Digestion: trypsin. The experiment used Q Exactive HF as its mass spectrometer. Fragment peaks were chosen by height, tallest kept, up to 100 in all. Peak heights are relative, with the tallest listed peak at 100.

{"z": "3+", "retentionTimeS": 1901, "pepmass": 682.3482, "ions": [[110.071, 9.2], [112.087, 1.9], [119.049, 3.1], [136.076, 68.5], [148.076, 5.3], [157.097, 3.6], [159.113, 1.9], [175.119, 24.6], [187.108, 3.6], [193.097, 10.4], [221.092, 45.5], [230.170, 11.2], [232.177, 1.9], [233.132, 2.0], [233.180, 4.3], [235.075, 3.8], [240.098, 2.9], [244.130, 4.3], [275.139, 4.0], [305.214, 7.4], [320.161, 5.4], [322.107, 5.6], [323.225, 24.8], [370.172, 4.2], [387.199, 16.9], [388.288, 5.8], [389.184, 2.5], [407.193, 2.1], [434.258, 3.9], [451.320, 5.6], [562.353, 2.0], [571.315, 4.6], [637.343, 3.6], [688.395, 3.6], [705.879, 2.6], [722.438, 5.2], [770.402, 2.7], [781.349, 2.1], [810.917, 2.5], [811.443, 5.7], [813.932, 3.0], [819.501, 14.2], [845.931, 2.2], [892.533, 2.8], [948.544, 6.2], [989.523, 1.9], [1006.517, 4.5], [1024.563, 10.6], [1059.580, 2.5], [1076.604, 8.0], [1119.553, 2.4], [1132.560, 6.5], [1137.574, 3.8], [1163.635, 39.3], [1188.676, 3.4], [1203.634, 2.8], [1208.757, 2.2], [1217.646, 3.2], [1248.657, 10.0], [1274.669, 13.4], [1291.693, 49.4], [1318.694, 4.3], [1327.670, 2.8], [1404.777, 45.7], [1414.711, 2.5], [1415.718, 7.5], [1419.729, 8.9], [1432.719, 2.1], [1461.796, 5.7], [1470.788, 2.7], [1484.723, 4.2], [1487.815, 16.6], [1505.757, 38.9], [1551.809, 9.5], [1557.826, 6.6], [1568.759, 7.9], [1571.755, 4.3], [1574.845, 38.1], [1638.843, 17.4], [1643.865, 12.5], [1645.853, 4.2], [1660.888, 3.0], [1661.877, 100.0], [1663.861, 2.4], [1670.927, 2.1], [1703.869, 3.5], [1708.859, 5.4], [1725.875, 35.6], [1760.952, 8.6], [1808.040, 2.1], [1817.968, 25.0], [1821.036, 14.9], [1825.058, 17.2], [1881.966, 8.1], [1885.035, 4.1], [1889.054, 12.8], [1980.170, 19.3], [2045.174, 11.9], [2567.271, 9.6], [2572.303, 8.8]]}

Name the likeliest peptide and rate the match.
  YGVSSM[Oxidation]IQSQEK[TMTpro]PDR (confidence 99%)

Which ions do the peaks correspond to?
R-NH3 immonium = 112.087 | Y immonium = 136.076 | internal-GV = 157.097 | internal-VS-CO = 159.113 | y1 = 175.119 | internal-VS = 187.108 | a2 = 193.097 | b2 = 221.092 | internal-SM[Oxidation] = 235.075 | internal-GVS = 244.130 | intact tag = 305.214 | b3 = 320.161 | internal-SSM[Oxidation] = 322.107 | y3-NH3 = 370.172 | y3 = 387.199 | b4-H2O = 389.184 | b4 = 407.193 | internal-EK[TMTpro] = 562.353 | y8-H2O 2+ = 637.343 | y11-H2O 2+ = 810.917 | y4 = 819.501 | y5 = 948.544 | y6-NH3 = 1059.580 | y6 = 1076.604 | y7 = 1163.635 | y8-NH3 = 1274.669 | y8 = 1291.693 | y9 = 1404.777 | y10-CH4SO = 1487.815 | y10 = 1551.809 | y11-CH4SO = 1574.845 | y11 = 1638.843 | y12-CH4SO = 1661.877 | y12-NH3 = 1708.859 | y12 = 1725.875 | y13-CH4SO = 1760.952 | y14-CH4SO = 1817.968 | y14 = 1881.966

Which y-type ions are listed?
y1, y3, y4, y5, y6, y7, y8, y9, y10, y11, y12 and y14.

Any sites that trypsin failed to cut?
None were missed.

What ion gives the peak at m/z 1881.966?
At m/z 1881.966 the ion is y14, which denotes the last 14 residues (GVSSMIQSQEKPDR), charge 1+.